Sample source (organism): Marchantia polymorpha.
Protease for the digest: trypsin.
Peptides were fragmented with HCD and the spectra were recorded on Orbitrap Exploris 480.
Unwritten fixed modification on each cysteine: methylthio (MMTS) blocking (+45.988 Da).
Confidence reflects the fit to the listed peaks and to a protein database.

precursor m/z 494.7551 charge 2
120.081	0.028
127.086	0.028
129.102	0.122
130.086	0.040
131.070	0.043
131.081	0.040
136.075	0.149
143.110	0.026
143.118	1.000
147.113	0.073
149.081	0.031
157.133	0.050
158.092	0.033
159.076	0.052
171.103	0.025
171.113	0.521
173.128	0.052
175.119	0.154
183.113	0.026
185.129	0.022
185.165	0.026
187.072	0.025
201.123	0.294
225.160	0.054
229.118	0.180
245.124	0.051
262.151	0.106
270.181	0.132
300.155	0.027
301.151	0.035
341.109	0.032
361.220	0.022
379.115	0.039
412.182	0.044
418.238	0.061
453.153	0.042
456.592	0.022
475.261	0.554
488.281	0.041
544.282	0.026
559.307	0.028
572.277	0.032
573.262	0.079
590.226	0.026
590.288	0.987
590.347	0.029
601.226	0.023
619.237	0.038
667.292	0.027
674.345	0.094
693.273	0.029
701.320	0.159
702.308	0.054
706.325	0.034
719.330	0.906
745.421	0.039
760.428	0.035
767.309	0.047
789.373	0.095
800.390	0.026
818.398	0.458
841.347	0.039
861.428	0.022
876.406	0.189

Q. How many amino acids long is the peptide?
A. 10 amino acid residues.

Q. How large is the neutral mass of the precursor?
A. The calculation (m/z − 1.00728) × 2 returns 987.496 Da.

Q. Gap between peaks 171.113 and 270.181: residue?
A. gap=99.068; residue=valine (V); residue mass=99.068

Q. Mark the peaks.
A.
- 175.119: y1
- 262.151: y2
- 361.220: y3
- 418.238: y4
- 475.261: y5
- 590.288: y6
- 719.330: y7
- 818.398: y8
- 171.113: b2
- 270.181: b3
- 158.092: y1-NH3
- 245.124: y2-NH3
- 572.277: y6-H2O
- 573.262: y6-NH3
- 701.320: y7-H2O
- 702.308: y7-NH3
- 800.390: y8-H2O
- 143.118: a2
- 201.123: internal VE-CO
- 229.118: internal VE
- 301.151: internal GGVS

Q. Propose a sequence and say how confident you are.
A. GIVEN(deam)GGVSR - 0.99

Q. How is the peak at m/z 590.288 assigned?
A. You are looking at y6 at m/z 590.288, which corresponds to the last 6 residues (NGGVSR), charge 1+.

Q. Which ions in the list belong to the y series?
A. y1, y2, y3, y4, y5, y6, y7 and y8.

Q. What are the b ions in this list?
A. b2 and b3.

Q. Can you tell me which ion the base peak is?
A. The identity of the m/z 143.118 peak is a2: the first 2 residues (GI), charge 1+, minus CO.